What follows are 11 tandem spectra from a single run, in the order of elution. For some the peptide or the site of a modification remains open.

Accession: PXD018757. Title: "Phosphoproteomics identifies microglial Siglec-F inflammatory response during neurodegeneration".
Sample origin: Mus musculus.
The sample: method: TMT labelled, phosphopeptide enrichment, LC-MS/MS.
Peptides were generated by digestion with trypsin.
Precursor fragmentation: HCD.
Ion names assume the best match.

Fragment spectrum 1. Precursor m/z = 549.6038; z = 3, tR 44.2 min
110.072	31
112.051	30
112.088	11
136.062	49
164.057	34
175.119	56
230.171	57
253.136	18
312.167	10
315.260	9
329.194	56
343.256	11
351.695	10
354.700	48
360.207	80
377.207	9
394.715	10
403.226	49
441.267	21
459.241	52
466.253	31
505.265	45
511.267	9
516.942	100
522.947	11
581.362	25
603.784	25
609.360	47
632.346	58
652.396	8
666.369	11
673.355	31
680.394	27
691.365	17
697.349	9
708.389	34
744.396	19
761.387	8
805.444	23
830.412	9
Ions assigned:
* 516.942 = parent-H3PO4^3
* 360.207 = y6^2
* 632.346 = b4
* 230.171 = whole tag
* 329.194 = y3
* 175.119 = y1
* 459.241 = y8-H3PO4^2
* 110.072 = imm. H
* 466.253 = y4
* 603.784 = y11-H3PO4^2
* 343.256 = b1
* 112.088 = imm. R-NH3
* 394.715 = y7-H3PO4^2
* 351.695 = y6-NH3^2
* 312.167 = y3-NH3
* 830.412 = b6-H3PO4
* 315.260 = a1
* 761.387 = b5
Interpretation: [TMT6plex]-ISSDES[Phospho]PRHPGR - 99%
Chemical formula: C62[13C]4H109N21[15N]O25P
Precursor mass error: +7.2 ppm
Share of listed intensity explained: 52%
Backbone bonds with an ion: 7 of 11
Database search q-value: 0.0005
Protein's organism: Mus musculus
Observed mass: 1645.790 Da

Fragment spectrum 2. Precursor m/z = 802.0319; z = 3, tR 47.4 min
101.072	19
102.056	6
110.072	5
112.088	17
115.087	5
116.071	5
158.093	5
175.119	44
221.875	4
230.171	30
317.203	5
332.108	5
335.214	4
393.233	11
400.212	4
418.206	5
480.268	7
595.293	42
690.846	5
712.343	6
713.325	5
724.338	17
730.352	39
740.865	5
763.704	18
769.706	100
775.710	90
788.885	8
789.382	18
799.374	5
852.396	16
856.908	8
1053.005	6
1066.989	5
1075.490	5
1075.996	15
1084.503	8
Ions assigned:
* 175.119 = y1
* 595.293 = b3
* 730.352 = y6
* 230.171 = whole tag
* 101.072 = imm. Q
* 112.088 = imm. R-NH3
* 724.338 = b4
* 852.396 = b5
* 393.233 = b1
* 788.885 = b12-H3PO4^2
* 480.268 = b2
* 102.056 = imm. E
* 712.343 = y6-H2O
* 332.108 = SDE internal
* 418.206 = y3
* 799.374 = y7-H3PO4
* 158.093 = y1-NH3
* 713.325 = y6-NH3
Interpretation: [TMT6plex]-YSDEQLNSGRQS[Phospho]PSQNER - 95%
Chemical formula: C91[13C]4H152N30[15N]O40P
Precursor mass error: +3.5 ppm
Share of listed intensity explained: 47%
Backbone bonds with an ion: 8 of 17
Protein's organism: Mus musculus
Observed mass: 2403.074 Da

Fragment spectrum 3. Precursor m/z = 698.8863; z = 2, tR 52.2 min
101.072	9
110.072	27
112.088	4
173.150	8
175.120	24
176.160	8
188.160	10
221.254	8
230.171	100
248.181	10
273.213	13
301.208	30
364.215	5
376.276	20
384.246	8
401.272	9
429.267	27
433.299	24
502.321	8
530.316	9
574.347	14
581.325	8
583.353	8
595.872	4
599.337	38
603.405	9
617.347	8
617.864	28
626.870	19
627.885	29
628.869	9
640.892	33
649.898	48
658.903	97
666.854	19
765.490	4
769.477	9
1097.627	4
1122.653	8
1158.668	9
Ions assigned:
* 230.171 = whole tag
* 649.898 = parent-H3PO4^2
* 599.337 = b4-H3PO4
* 301.208 = b1
* 429.267 = b2
* 433.299 = y2
* 376.276 = y1
* 273.213 = a1
* 769.477 = y6-H3PO4
* 401.272 = a2
* 101.072 = imm. Q
* 530.316 = b3
* 603.405 = y4
* 502.321 = a3
Interpretation: [TMT6plex]-AQTS[Phospho]PGLGK[TMT6plex] - 99%
Chemical formula: C52[13C]8H104N13[15N]2O20P
Precursor mass error: +3.7 ppm
Share of listed intensity explained: 46%
Backbone bonds with an ion: 6 of 8
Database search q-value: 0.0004
Protein's organism: Mus musculus
Observed mass: 1395.758 Da

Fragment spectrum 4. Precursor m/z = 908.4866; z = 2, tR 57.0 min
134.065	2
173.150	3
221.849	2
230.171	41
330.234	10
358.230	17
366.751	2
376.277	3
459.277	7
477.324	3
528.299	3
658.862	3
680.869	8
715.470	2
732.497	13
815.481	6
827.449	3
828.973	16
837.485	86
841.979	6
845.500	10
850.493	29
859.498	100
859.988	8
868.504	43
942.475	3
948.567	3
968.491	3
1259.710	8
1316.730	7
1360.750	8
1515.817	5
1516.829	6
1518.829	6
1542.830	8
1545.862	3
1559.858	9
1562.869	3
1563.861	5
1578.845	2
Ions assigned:
* 859.498 = parent-H3PO4^2
* 230.171 = whole tag
* 358.230 = b1
* 732.497 = y4
* 330.234 = a1
* 1259.710 = y9-H3PO4
* 459.277 = b2
* 528.299 = b3-H3PO4
* 376.277 = y1
* 477.324 = y2
* 948.567 = y6
* 715.470 = y4-NH3
Interpretation: [TMT6plex]-QTS[Phospho]IETDRVTK[TMT6plex] - 98%
Chemical formula: C68[13C]8H133N18[15N]2O28P
Precursor mass error: +2.3 ppm
Share of listed intensity explained: 42%
Backbone bonds with an ion: 6 of 10
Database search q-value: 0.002
Protein's organism: Mus musculus
Observed mass: 1814.959 Da

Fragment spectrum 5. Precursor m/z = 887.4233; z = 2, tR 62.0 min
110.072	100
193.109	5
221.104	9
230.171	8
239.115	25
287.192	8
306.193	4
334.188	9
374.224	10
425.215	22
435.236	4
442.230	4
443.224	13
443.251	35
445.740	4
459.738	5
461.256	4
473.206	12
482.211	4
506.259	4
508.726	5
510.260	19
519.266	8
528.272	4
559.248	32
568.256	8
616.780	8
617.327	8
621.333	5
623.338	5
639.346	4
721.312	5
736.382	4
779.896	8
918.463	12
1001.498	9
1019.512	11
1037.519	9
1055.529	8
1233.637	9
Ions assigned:
* 110.072 = imm. H
* 443.251 = b3-H2O
* 559.248 = b9-H2O^2
* 239.115 = TH internal
* 425.215 = y4-H2O
* 443.224 = y4
* 473.206 = b7-H2O^2
* 374.224 = b2
* 334.188 = PVH internal
* 1037.519 = b9-H3PO4
* 221.104 = TH-H2O internal
* 1233.637 = b11-H3PO4
* 568.256 = b9^2
* 519.266 = b9-H3PO4^2
* 287.192 = b1
* 616.780 = b10^2
* 230.171 = whole tag
* 779.896 = b14-H3PO4^2
* 617.327 = b11-H3PO4^2
* 621.333 = y6-H2O
* 508.726 = b8-H2O^2
* 639.346 = y6
* 461.256 = b3
* 482.211 = b7^2
* 435.236 = TPVH internal
* 736.382 = b13-H3PO4^2
Interpretation: [TMT6plex]-GSSPTHS[Phospho]ATPVHTSV - 30%; alternatively [TMT6plex]-GSSPTHSAT[Phospho]PVHTSV - 30%; alternatively [TMT6plex]-GSSPT[Phospho]HSATPVHTSV - 25%; alternatively [TMT6plex]-GSS[Phospho]PTHSATPVHTSV - 15%
The site of the modification is ambiguous.
Protein's organism: Mus musculus
Observed mass: 1772.832 Da

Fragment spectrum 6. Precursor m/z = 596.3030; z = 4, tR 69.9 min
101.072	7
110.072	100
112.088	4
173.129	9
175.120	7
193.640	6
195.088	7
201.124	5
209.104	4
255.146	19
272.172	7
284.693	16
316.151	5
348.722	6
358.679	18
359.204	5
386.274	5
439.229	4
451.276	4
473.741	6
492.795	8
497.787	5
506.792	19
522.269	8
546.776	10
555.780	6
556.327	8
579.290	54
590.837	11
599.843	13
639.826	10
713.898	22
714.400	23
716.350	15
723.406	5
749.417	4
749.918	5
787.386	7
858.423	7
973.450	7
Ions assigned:
* 110.072 = imm. H
* 579.290 = y5
* 714.400 = b11-H3PO4^2 13C
* 713.898 = b11-H3PO4^2
* 255.146 = y2-NH3
* 506.792 = b7-H3PO4^2
* 358.679 = y6^2
* 284.693 = b3-H3PO4^2
* 716.350 = y6
* 599.843 = b9-H3PO4^2
* 639.826 = b9-H2O^2
* 546.776 = b7-H2O^2
* 173.129 = SI-CO internal
* 556.327 = b8-H3PO4^2
* 522.269 = y4
* 175.120 = y1
* 272.172 = y2
* 101.072 = imm. Q
* 195.088 = HG internal
* 787.386 = y7
* 858.423 = y8
* 973.450 = y9
* 348.722 = b4-H3PO4^2
* 193.640 = b1^2
* 555.780 = b7^2
* 359.204 = y3
* 386.274 = b1
* 316.151 = SID internal
* 749.918 = b12-H3PO4^2 13C
* 201.124 = SI internal
* 209.104 = AH internal
* 112.088 = imm. R-NH3
* 439.229 = b5-H2O^2
* 749.417 = b12-H3PO4^2
Interpretation: [TMT6plex]-RIS[Phospho]QTSQVSIDAAHGYSPR - 98%
Chemical formula: C95[13C]4H162N30[15N]O35P
Precursor mass error: +5.8 ppm
Share of listed intensity explained: 92%
Backbone bonds with an ion: 11 of 18
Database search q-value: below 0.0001
Protein's organism: Mus musculus
Observed mass: 2381.183 Da

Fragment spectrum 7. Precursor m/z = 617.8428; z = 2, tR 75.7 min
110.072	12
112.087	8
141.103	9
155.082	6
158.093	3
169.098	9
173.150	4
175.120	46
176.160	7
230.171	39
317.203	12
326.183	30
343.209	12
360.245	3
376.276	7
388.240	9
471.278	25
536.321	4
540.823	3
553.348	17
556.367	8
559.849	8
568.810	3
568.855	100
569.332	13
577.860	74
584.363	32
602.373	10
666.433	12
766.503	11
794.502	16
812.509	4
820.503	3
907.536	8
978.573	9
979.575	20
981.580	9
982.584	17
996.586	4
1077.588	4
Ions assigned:
* 568.855 = parent-H3PO4^2
* 175.120 = y1
* 230.171 = whole tag
* 584.363 = b4-H3PO4
* 326.183 = y3-NH3
* 471.278 = b3-H3PO4
* 553.348 = y5
* 794.502 = b6-H3PO4
* 317.203 = b1
* 666.433 = y6
* 343.209 = y3
* 169.098 = PA internal
* 141.103 = PA-CO internal
* 388.240 = b2
* 112.087 = imm. R-NH3
* 536.321 = y5-NH3
* 360.245 = a2
* 158.093 = y1-NH3
* 820.503 = y8-H3PO4
Interpretation: [TMT6plex]-SAT[Phospho]LPLPAR - 99%
Chemical formula: C49[13C]4H93N13[15N]O17P
Precursor mass error: +2.0 ppm
Share of listed intensity explained: 62%
Backbone bonds with an ion: 6 of 8
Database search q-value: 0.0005
Protein's organism: Mus musculus
Observed mass: 1233.671 Da

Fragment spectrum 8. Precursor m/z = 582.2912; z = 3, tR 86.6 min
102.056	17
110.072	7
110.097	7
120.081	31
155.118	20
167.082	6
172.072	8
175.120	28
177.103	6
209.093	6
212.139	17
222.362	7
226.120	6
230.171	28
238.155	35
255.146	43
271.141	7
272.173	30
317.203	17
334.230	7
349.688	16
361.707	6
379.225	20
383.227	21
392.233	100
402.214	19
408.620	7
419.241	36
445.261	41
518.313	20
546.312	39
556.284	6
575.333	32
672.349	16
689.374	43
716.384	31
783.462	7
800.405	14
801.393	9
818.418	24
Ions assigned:
* 255.146 = y2-NH3
* 689.374 = y6
* 445.261 = b2
* 546.312 = b3
* 419.241 = y3
* 575.333 = y5
* 120.081 = imm. F
* 716.384 = b5-H3PO4
* 272.173 = y2
* 175.120 = y1
* 230.171 = whole tag
* 818.418 = y7
* 518.313 = y4
* 402.214 = y3-NH3
* 317.203 = b1
* 102.056 = imm. E
* 672.349 = y6-NH3
* 800.405 = y7-H2O
* 801.393 = y7-NH3
* 172.072 = NG internal
* 271.141 = NGV internal
Interpretation: [TMT6plex]-SQTTS[Phospho]LENGVFPR - 55%; alternatively [TMT6plex]-SQTT[Phospho]SLENGVFPR - 40%
The site of the modification is ambiguous.
Protein's organism: Mus musculus
Observed mass: 1743.852 Da

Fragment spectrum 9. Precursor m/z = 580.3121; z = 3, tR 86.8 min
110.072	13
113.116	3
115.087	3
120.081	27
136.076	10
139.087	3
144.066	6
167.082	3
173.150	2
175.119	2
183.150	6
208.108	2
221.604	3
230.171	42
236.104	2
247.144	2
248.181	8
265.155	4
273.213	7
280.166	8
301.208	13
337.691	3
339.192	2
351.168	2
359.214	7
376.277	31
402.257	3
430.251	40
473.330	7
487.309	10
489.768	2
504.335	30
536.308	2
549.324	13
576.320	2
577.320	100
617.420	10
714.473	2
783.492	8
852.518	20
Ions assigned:
* 577.320 = b3
* 230.171 = whole tag
* 430.251 = b2
* 376.277 = y1
* 504.335 = y2
* 120.081 = imm. F
* 549.324 = a3
* 617.420 = y3
* 487.309 = y2-NH3
* 783.492 = y5-H3PO4
* 359.214 = b1
* 402.257 = a2
* 714.473 = y4
Interpretation: [TMT6plex]-EAFPPSS[Phospho]PLQK[TMT6plex] - 90%; alternatively [TMT6plex]-EAFPPS[Phospho]SPLQK[TMT6plex] - 5%
The site of the modification is ambiguous.
Chemical formula: C71[13C]8H126N15[15N]2O24P
Precursor mass error: +2.1 ppm
Share of listed intensity explained: 70%
Backbone bonds with an ion: 7 of 10
Protein's organism: Mus musculus
Observed mass: 1737.914 Da

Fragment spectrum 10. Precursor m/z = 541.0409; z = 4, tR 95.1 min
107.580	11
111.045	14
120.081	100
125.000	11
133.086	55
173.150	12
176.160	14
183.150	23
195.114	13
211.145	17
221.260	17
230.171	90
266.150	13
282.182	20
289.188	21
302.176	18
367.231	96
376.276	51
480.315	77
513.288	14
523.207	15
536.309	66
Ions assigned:
* 120.081 = imm. F
* 367.231 = b1
* 230.171 = whole tag
* 480.315 = b2
* 536.309 = y2
* 376.276 = y1
* 183.150 = IP-CO internal
* 289.188 = b3^2
* 282.182 = APL internal
* 211.145 = IP internal
* 195.114 = PP internal
* 266.150 = PPA internal
Interpretation: [TMT6plex]-HIPPAPLASS[Phospho]PTFC[Carbamidomethyl]K[TMT6plex] - 60%; alternatively [TMT6plex]-HIPPAPLAS[Phospho]SPTFC[Carbamidomethyl]K[TMT6plex] - 15%; alternatively [TMT6plex]-HIPPAPLASSPT[Phospho]FC[Carbamidomethyl]K[TMT6plex] - 10%
The site of the modification is ambiguous.
Protein's organism: Mus musculus
Observed mass: 2160.134 Da

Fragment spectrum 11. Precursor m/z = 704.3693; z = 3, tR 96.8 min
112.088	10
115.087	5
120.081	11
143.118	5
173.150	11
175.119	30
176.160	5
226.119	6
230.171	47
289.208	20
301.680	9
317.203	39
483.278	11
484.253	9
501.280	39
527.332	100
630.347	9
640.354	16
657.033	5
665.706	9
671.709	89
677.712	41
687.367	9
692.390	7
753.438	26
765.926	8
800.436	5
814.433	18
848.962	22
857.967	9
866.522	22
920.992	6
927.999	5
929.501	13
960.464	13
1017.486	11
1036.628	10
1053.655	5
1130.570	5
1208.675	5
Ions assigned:
* 527.332 = y9^2
* 671.709 = parent-H3PO4^3
* 230.171 = whole tag
* 317.203 = b1
* 501.280 = y4
* 175.119 = y1
* 753.438 = y6-NH3
* 866.522 = y7-NH3
* 848.962 = y16-H3PO4^2
* 289.208 = a1
* 640.354 = y5-NH3
* 960.464 = b8-H3PO4
* 120.081 = imm. F
* 483.278 = b3-H3PO4
* 1017.486 = b9-H3PO4
* 1036.628 = y9-NH3
* 112.088 = imm. R-NH3
* 687.367 = b5-H3PO4
* 484.253 = y4-NH3
* 630.347 = b4-H3PO4
* 765.926 = y14^2
* 692.390 = y13^2
* 226.119 = PQ internal
* 1130.570 = b10-H3PO4
* 800.436 = y15-H3PO4^2
* 1053.655 = y9
* 1208.675 = y11-NH3
Interpretation: [TMT6plex]-SPS[Phospho]FGTGDGLLLRPQTR - 98%
Chemical formula: C86[13C]4H149N25[15N]O30P
Precursor mass error: +4.1 ppm
Share of listed intensity explained: 81%
Backbone bonds with an ion: 6 of 16
Protein's organism: Mus musculus
Observed mass: 2110.086 Da